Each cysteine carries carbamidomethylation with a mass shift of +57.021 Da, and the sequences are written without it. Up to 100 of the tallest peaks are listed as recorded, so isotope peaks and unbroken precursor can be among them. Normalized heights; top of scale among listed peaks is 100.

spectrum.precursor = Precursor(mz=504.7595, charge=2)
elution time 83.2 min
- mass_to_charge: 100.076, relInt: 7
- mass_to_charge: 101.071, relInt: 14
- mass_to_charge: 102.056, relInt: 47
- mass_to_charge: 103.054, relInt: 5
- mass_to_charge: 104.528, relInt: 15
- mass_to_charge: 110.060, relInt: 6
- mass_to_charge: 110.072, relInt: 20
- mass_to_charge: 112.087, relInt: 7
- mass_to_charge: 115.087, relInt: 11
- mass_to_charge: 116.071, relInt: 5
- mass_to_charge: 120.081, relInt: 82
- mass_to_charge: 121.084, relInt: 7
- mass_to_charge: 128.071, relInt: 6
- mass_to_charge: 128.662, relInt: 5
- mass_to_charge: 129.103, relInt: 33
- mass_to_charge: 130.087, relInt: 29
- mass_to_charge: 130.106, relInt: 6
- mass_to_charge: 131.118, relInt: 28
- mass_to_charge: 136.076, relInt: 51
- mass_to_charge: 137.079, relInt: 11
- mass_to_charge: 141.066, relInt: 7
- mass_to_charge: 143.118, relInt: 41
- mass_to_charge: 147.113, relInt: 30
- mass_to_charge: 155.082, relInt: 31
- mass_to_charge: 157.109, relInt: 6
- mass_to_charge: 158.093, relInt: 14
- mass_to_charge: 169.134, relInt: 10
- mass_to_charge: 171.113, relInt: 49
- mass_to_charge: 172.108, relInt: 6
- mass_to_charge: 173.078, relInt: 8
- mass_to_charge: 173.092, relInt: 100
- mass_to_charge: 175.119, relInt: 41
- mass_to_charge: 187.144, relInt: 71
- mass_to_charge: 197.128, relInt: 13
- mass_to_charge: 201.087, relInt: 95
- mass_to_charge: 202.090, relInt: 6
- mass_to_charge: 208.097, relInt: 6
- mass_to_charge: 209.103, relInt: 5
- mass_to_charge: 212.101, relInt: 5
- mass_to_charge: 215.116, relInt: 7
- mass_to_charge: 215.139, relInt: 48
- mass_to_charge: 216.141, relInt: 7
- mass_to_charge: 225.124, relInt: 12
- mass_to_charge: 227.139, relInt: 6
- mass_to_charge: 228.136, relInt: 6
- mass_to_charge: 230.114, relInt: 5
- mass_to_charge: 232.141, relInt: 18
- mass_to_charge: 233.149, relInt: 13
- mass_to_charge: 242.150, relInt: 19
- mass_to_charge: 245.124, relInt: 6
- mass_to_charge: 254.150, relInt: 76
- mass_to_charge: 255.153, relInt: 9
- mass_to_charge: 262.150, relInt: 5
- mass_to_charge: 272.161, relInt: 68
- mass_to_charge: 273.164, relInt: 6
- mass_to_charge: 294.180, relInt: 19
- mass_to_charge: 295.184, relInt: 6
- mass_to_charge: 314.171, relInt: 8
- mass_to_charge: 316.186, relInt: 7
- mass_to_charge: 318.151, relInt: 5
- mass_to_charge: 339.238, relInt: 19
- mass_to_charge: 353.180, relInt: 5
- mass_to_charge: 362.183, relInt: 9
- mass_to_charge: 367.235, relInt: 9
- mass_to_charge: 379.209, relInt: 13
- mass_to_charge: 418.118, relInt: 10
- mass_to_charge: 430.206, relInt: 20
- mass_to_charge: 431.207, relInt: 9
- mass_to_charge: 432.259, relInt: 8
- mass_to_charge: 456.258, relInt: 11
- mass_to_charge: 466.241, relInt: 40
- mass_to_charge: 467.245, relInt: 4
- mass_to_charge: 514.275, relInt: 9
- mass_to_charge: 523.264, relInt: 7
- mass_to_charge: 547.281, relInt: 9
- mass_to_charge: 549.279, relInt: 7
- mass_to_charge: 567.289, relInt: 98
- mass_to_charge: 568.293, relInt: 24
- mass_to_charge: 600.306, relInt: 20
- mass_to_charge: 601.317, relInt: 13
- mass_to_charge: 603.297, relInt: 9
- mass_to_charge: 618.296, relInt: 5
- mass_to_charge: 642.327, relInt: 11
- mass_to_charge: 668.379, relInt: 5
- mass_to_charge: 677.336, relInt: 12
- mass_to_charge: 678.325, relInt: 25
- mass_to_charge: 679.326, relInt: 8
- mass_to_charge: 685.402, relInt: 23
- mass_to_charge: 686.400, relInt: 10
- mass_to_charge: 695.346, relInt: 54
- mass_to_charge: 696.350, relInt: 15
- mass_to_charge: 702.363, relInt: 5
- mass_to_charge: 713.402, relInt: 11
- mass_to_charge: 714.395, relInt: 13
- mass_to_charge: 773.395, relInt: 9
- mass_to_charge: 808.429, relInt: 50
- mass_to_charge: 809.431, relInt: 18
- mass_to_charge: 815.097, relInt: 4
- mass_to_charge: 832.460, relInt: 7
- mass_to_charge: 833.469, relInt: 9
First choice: AELQTSFGR
Chance of being right: 0.99
Chemical formula: C43H69N13O15; Precursor error: +0.8 ppm; Intensity explained: 43%; Bonds covered: 7 of 8; Protein's organism: Bordetella bronchiseptica; Order not fixed by the main ion series: A1-E2
What each peak is:
mz,ion
173.09,a2
567.29,y5
201.09,b2
120.08,immonium F
695.35,y6
808.43,y7
102.06,immonium E
175.12,y1
466.24,y4
678.33,y6-NH3
568.29,y5 isotope
809.43,y7 isotope
232.14,y2
696.35,y6 isotope
158.09,y1-NH3
101.07,immonium Q
379.21,y3
677.34,y6-H2O
362.18,y3-NH3
314.17,b3
679.33,y6-NH3 isotope
121.08,immonium F isotope
215.12,y2-NH3
112.09,immonium R-NH3
549.28,y5-H2O
157.11,y1-H2O
202.09,b2 isotope
467.25,y4 isotope

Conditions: organism=Bordetella bronchiseptica. Sample details: material: cells; medium: Stainer-Scholte medium. The proteins had been digested by trypsin. Measured on Q Exactive.